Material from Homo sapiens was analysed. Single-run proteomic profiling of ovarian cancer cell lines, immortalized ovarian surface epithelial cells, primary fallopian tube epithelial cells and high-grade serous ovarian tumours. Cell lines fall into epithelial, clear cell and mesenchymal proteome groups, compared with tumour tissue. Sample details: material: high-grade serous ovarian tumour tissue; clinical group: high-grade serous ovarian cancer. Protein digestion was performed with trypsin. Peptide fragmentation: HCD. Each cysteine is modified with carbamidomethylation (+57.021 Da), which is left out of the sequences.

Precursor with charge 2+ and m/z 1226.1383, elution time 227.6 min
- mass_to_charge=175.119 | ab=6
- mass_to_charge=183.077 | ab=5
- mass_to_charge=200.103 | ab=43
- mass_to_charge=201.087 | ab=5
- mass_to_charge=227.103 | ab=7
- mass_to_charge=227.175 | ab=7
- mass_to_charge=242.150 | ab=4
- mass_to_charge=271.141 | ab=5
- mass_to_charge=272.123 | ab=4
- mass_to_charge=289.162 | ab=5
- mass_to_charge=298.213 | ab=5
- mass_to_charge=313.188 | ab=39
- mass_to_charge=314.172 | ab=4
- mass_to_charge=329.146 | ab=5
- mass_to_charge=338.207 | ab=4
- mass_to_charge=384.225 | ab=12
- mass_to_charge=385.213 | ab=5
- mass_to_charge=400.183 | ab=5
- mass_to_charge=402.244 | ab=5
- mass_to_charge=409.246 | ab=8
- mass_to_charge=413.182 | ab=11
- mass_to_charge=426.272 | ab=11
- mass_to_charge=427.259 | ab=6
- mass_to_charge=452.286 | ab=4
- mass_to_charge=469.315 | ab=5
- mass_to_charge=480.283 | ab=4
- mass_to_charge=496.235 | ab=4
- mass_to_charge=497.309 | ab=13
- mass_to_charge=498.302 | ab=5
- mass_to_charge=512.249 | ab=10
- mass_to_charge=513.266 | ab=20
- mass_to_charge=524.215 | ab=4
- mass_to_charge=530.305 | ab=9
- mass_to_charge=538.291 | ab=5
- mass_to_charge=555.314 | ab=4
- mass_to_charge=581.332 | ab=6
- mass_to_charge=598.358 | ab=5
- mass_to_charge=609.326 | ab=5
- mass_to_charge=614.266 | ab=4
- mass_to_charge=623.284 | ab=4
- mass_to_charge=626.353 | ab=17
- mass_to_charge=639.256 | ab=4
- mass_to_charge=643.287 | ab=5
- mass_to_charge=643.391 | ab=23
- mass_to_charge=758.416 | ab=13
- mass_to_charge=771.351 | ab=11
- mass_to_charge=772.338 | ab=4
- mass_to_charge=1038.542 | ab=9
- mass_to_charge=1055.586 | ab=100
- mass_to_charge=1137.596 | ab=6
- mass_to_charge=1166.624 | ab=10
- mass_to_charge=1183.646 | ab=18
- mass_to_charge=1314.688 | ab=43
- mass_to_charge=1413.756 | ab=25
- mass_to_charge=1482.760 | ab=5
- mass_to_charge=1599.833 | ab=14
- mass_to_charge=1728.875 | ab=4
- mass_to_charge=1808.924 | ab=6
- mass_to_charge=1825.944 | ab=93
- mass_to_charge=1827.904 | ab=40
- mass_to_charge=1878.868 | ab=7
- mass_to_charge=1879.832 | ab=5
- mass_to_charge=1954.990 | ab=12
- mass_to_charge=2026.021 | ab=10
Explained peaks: 1055.586 (y9), 1825.944 (y15), 1314.688 (y11), 200.103 (b2), 313.188 (b3), 1413.756 (y12), 643.391 (y5), 1183.646 (y10), 626.353 (b6), 1599.833 (y13), 497.309 (b5), 758.416 (y6), 1954.990 (y16), 413.182 (int. PEW), 426.272 (b4), 771.351 (int. PEWVMQ), 512.249 (int. PEWV), 1166.624 (y10-NH3), 2026.021 (y17), 530.305 (y4), 409.246 (b4-NH3), 227.103 (int. EP), 227.175 (int. IL), 175.119 (y1), 1137.596 (b10), 427.259 (int. ILAE), 201.087 (int. AE), 298.213 (int. ILA), 402.244 (y3), 289.162 (y2), 183.077 (b2-NH3), 609.326 (b6-NH3), 643.287 (int. PEWVM), 469.315 (a5), 598.358 (a6), 314.172 (int. LAE), 242.150 (int. QI), 480.283 (b5-NH3), 1728.875 (y14)
Possible sequences:
1. AQILAEPEWVMQPSIDIQLNR (99%)
PTMs: none
Precursor error: -0.3 ppm
Bond coverage: 17 of 20
From protein: Matrix-remodeling-associated protein 5 (MXRA5, Q9NR99)
Species: Homo sapiens
Measured neutral mass: 2450.262 Da
Residues whose order the peaks leave open: A1-Q2, P13-I15